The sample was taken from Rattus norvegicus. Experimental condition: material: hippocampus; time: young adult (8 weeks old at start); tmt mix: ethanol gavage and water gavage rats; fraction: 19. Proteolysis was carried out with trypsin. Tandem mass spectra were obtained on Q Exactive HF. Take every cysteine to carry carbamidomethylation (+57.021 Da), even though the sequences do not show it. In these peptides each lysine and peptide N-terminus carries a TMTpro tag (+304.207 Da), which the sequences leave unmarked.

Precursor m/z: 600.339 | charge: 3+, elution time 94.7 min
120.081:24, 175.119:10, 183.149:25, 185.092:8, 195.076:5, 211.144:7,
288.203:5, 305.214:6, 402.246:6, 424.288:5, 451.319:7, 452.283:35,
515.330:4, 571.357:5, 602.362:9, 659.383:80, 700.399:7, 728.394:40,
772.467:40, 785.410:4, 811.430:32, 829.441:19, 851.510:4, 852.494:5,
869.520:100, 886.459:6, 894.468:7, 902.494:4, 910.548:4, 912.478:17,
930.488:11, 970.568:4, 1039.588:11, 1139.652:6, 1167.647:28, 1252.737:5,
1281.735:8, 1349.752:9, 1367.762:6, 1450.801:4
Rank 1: FFETTPLGSILNR - confident
PTMs: only the fixed ones
Elemental formula: C77[13C]7H132N18[15N]2O23
Calculated mass: 1797.9950 Da
Intensity explained: 80%
Bond coverage: 10 of 12
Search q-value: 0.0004
Source protein: ATP-binding cassette sub-family C member 8 (Abcc8, Q09429)
Fragment matches:
  120.081 imm F
  175.119 y1
  183.149 PL-CO internal
  211.144 PL internal
  305.214 cleaved tag
  402.246 y3
  424.288 a1
  452.283 b1
  515.330 y4
  571.357 a2
  602.362 y5
  659.383 y6
  700.399 a3
  728.394 b3
  772.467 y7
  811.430 b4-H2O
  829.441 b4
  851.510 y8-H2O
  852.494 y8-NH3
  869.520 y8
  902.494 a5
  912.478 b5-H2O
  930.488 b5
  970.568 y9